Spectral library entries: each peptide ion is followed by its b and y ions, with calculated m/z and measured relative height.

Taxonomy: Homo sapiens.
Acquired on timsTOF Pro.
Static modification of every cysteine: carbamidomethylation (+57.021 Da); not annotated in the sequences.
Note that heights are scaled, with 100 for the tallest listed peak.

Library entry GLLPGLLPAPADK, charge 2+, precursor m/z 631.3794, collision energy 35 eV
moz=381.250; relInt=35; ann=b4
moz=430.230; relInt=100; ann=y4
moz=501.267; relInt=62; ann=y5
moz=551.355; relInt=67; ann=b6
moz=598.320; relInt=27; ann=y6
moz=711.404; relInt=59; ann=y7
moz=881.509; relInt=35; ann=y9
moz=978.562; relInt=72; ann=y10

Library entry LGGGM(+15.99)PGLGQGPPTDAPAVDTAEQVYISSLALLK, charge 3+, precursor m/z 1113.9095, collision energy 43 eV
moz=373.281; relInt=62; ann=y3
moz=557.402; relInt=53; ann=y5
moz=699.349; relInt=68; ann=b8
moz=884.429; relInt=64; ann=b10
moz=941.451; relInt=59; ann=b11
moz=959.530; relInt=90; ann=y18^2
moz=995.049; relInt=85; ann=y19^2
moz=1007.614; relInt=31; ann=y9
moz=1106.682; relInt=100; ann=y10
moz=1200.139; relInt=76; ann=y23^2
moz=1234.741; relInt=56; ann=y11
moz=1351.631; relInt=58; ann=b15

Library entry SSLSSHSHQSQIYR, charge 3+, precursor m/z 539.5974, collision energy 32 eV
moz=451.266; relInt=64; ann=y3
moz=579.325; relInt=75; ann=y4
moz=621.802; relInt=11; ann=y10^2
moz=665.318; relInt=100; ann=y11^2
moz=666.357; relInt=71; ann=y5
moz=721.837; relInt=94; ann=b13^2
moz=721.860; relInt=75; ann=y12^2
moz=794.416; relInt=41; ann=y6
moz=931.474; relInt=64; ann=y7
moz=1018.506; relInt=48; ann=y8
moz=1038.460; relInt=8; ann=b10
moz=1155.565; relInt=58; ann=y9

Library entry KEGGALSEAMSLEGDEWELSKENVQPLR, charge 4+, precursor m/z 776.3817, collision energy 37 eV
moz=385.256; relInt=52; ann=y3
moz=443.225; relInt=49; ann=b5
moz=513.314; relInt=36; ann=y4
moz=535.801; relInt=64; ann=y9^2
moz=556.309; relInt=46; ann=b6
moz=643.341; relInt=9; ann=b7
moz=656.865; relInt=44; ann=y11^2
moz=738.338; relInt=35; ann=b15^2
moz=749.904; relInt=62; ann=y12^2
moz=772.384; relInt=49; ann=b8
moz=843.421; relInt=38; ann=b9
moz=855.468; relInt=46; ann=y7
moz=895.899; relInt=43; ann=b17^2
moz=900.450; relInt=31; ann=y15^2
moz=964.971; relInt=100; ann=y16^2
moz=974.461; relInt=36; ann=b10
moz=983.563; relInt=46; ann=y8
moz=1016.962; relInt=43; ann=b19^2
moz=1021.513; relInt=43; ann=y17^2
moz=1061.493; relInt=13; ann=b11
moz=1065.029; relInt=57; ann=y18^2
moz=1070.595; relInt=51; ann=y9
moz=1130.549; relInt=35; ann=y19^2

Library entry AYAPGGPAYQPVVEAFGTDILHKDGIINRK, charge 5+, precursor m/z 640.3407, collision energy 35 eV
moz=235.108; relInt=16; ann=b2
moz=460.219; relInt=40; ann=b5
moz=517.241; relInt=40; ann=b6
moz=530.341; relInt=37; ann=y4
moz=540.817; relInt=100; ann=y9^2
moz=614.293; relInt=35; ann=b7
moz=685.330; relInt=58; ann=b8
moz=700.446; relInt=48; ann=y6
moz=790.449; relInt=51; ann=y14^2
moz=815.473; relInt=49; ann=y7
moz=943.568; relInt=41; ann=y8
moz=1013.558; relInt=68; ann=y18^2
moz=1080.627; relInt=44; ann=y9
moz=1193.711; relInt=50; ann=y10

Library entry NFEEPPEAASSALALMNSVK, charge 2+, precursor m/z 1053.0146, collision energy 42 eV
moz=262.119; relInt=62; ann=b2
moz=391.161; relInt=53; ann=b3
moz=520.204; relInt=100; ann=b4
moz=578.297; relInt=34; ann=y5
moz=691.381; relInt=42; ann=y6
moz=875.502; relInt=42; ann=y8
moz=914.389; relInt=35; ann=b8
moz=985.426; relInt=49; ann=b9
moz=1033.571; relInt=44; ann=y10
moz=1072.458; relInt=6; ann=b10
moz=1120.603; relInt=34; ann=y11
moz=1191.640; relInt=18; ann=y12
moz=1262.677; relInt=35; ann=y13
moz=1343.611; relInt=15; ann=b13
moz=1488.773; relInt=35; ann=y15

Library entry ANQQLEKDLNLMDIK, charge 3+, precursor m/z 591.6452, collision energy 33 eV
moz=260.197; relInt=100; ann=y2
moz=314.146; relInt=62; ann=b3
moz=375.224; relInt=67; ann=y3
moz=506.264; relInt=85; ann=y4
moz=545.302; relInt=84; ann=y9^2
moz=619.348; relInt=52; ann=y5
moz=730.395; relInt=81; ann=y12^2
moz=733.391; relInt=41; ann=y6
moz=794.424; relInt=84; ann=y13^2
moz=812.426; relInt=98; ann=b7
moz=961.502; relInt=51; ann=y8
moz=1040.537; relInt=28; ann=b9
moz=1089.597; relInt=76; ann=y9
moz=1218.640; relInt=42; ann=y10
moz=1267.664; relInt=42; ann=b11

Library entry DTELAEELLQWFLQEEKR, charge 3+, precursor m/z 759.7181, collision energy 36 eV
moz=530.246; relInt=83; ann=b5
moz=659.288; relInt=100; ann=b6
moz=689.358; relInt=35; ann=y5
moz=745.412; relInt=79; ann=y11^2
moz=788.331; relInt=86; ann=b7
moz=802.442; relInt=99; ann=y6
moz=809.933; relInt=77; ann=y12^2
moz=874.454; relInt=85; ann=y13^2
moz=909.973; relInt=75; ann=y14^2
moz=966.515; relInt=93; ann=y15^2
moz=1031.036; relInt=58; ann=y16^2
moz=1263.648; relInt=21; ann=y9

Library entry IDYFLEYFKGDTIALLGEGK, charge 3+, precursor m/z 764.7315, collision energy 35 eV
moz=229.118; relInt=51; ann=b2
moz=390.198; relInt=54; ann=y4
moz=392.182; relInt=100; ann=b3
moz=503.282; relInt=23; ann=y5
moz=539.250; relInt=42; ann=b4
moz=601.343; relInt=23; ann=y12^2
moz=616.366; relInt=33; ann=y6
moz=652.334; relInt=27; ann=b5
moz=674.877; relInt=51; ann=y13^2
moz=687.404; relInt=71; ann=y7
moz=696.330; relInt=53; ann=b11^2
moz=756.409; relInt=73; ann=y14^2
moz=800.488; relInt=40; ann=y8
moz=820.930; relInt=43; ann=y15^2
moz=877.472; relInt=58; ann=y16^2
moz=901.535; relInt=73; ann=y9
moz=951.006; relInt=49; ann=y17^2
moz=951.998; relInt=24; ann=b16^2
moz=1016.562; relInt=29; ann=y10
moz=1032.538; relInt=70; ann=y18^2
moz=1073.541; relInt=11; ann=b19^2
moz=1073.584; relInt=23; ann=y11
moz=1090.052; relInt=38; ann=y19^2
moz=1201.679; relInt=29; ann=y12
moz=1276.625; relInt=31; ann=b10

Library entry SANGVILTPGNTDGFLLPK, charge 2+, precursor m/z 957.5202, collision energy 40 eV
moz=429.209; relInt=59; ann=b5
moz=542.293; relInt=20; ann=b6
moz=655.377; relInt=100; ann=b7
moz=756.425; relInt=46; ann=b8
moz=1158.615; relInt=85; ann=y11
moz=1259.663; relInt=44; ann=y12
moz=1372.747; relInt=47; ann=y13

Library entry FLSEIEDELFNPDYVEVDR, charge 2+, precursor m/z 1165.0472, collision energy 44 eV
moz=290.146; relInt=28; ann=y2
moz=348.192; relInt=24; ann=b3
moz=477.234; relInt=42; ann=b4
moz=518.257; relInt=7; ann=y4
moz=590.318; relInt=78; ann=b5
moz=617.325; relInt=100; ann=y5
moz=719.361; relInt=45; ann=b6
moz=780.389; relInt=35; ann=y6
moz=834.388; relInt=61; ann=b7
moz=895.416; relInt=51; ann=y7
moz=963.431; relInt=43; ann=b8
moz=992.468; relInt=61; ann=y8
moz=1076.515; relInt=65; ann=b9
moz=1106.511; relInt=30; ann=y9
moz=1223.583; relInt=51; ann=b10
moz=1253.580; relInt=36; ann=y10
moz=1337.626; relInt=62; ann=b11

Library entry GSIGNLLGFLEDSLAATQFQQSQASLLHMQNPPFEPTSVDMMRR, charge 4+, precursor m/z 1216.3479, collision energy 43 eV
moz=498.242; relInt=9; ann=y8^2
moz=542.293; relInt=77; ann=b6
moz=546.768; relInt=100; ann=y9^2
moz=733.350; relInt=76; ann=y12^2
moz=838.898; relInt=70; ann=y14^2
moz=859.467; relInt=29; ann=b9
moz=972.551; relInt=52; ann=b10
moz=1216.621; relInt=88; ann=b12
moz=1336.641; relInt=59; ann=y23^2
moz=1464.699; relInt=30; ann=y25^2
moz=1487.774; relInt=80; ann=b15
moz=1699.346; relInt=9; ann=b32^2